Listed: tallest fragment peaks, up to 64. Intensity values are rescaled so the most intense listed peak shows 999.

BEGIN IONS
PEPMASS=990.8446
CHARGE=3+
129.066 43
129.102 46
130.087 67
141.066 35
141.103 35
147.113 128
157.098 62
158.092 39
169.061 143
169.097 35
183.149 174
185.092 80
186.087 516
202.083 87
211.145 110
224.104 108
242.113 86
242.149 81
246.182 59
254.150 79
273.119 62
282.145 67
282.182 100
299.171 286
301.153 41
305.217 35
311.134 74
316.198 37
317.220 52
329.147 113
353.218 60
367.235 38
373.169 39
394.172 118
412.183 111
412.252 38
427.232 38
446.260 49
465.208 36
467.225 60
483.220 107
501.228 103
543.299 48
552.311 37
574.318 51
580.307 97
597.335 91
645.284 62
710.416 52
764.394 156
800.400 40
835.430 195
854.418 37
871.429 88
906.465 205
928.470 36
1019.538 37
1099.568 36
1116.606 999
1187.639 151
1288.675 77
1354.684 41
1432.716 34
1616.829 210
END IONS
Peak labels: 147.11 (y1) | 246.18 (y2) | 317.22 (y3) | 446.26 (y4) | 574.32 (y5) | 764.39 (y6) | 835.43 (y7) | 906.47 (y8) | 1019.54 (y9) | 1116.61 (y10) | 1187.64 (y11) | 1288.68 (y12) | 1616.83 (y16) | 186.09 (b2) | 299.17 (b3) | 427.23 (b4) | 597.34 (b6) | 710.42 (b7) | 1354.68 (b14) | 129.10 (y1-H2O) | 130.09 (y1-NH3) | 1099.57 (y10-NH3) | 800.40 (y16-NH3^2+) | 169.06 (b2-NH3) | 282.15 (b3-NH3) | 467.23 (b5-NH3) | 580.31 (b6-NH3) | 158.09 (a2) | 141.10 (internal AP-CO) | 157.10 (internal PS-CO) | 169.10 (internal AP) | 183.15 (internal PL-CO) | 185.09 (internal PS) | 202.08 (internal SN) | 211.15 (internal PL) | 224.10 (internal PSG-H2O) | 242.11 (internal PSG) | 242.15 (internal QL) | 273.12 (internal SNA) | 282.18 (internal APL) | 311.13 (internal QEA-H2O) | 329.15 (internal QEA) | 353.22 (internal APLA) | 373.17 (internal DSAV) | 412.25 (internal LQGL) | 501.23 (internal PSGSTA)
Interpretation: GQLQGLIDSAVSNAPSGSTAPLAAW(+3.99)QEAVK (prob. 0.90)
PTMs: oxidation to kynurenine on W25; Monoisotopic mass: 2969.5094 Da; Error: +0.9 ppm; Backbone bonds with an ion: 18 of 29; Protein match: Phasin (phaP2, Q7WXD2); Protein positions: 111-140; Observed mass: 2969.512 Da; Order taken from the database: G1-Q2, G5-L6, D8-A14, P15-S18

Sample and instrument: The sample is from Cupriavidus necator H16. Experimental condition: strain: Re2058/pCB113 (derived from H16); material: promoter pull-down eluate from crude protein extract; medium: mineral salts medium with canola oil and urea; treatment: promoter DNA pull-down. Proteolysis was carried out with trypsin. Spectra from Q Exactive HF. Where isotope peaks gave a fragment's charge, it was converted to its singly charged m/z.